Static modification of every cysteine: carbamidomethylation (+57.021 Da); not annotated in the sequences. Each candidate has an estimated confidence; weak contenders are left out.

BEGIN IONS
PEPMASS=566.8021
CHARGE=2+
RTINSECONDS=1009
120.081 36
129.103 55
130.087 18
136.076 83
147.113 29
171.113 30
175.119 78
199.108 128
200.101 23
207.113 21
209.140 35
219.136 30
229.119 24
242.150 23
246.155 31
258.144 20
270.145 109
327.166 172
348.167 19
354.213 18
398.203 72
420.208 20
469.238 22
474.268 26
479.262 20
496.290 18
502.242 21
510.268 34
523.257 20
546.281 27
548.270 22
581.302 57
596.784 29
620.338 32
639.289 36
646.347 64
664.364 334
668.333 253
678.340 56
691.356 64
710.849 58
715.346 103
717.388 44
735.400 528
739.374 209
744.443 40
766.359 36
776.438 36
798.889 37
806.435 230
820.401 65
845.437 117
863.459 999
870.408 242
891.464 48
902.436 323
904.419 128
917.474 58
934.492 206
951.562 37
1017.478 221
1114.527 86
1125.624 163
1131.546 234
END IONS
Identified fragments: {"175.119": "y1 +R", "664.364": "y6", "735.400": "y7 +A", "806.435": "y8 +A", "863.459": "y9 +G", "934.492": "y10 +A", "199.108": "b2 +[Formyl]-AV", "270.145": "b3 +A", "327.166": "b4 +G", "398.203": "b5 +A", "469.238": "b6 +A", "646.347": "y6-H2O", "717.388": "y7-H2O", "917.474": "y10-NH3", "171.113": "a2", "242.150": "a3", "200.101": "internal AGA"}
Candidate sequences:
1) [Formyl]-AVAGAATSSTIR (confidence 90%)
Molecular formula: C46H81N15O18
Calculated mass: 1131.5884 Da
Intensity explained: 48%
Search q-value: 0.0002
From protein: Uncharacterized protein (CHLRE_07g338050v5, A8JCE9)
Species: Chlamydomonas reinhardtii
Observed mass: 1131.590 Da

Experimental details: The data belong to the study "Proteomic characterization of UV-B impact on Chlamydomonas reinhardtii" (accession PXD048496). The sample was prepared from Chlamydomonas reinhardtii. Experimental condition: material: cells, membrane-enriched pellet; treatment: control (UV-B blocked); time: 16 h; medium: High Salt Medium. The proteins underwent trypsin digestion. These spectra were measured on Q Exactive HF.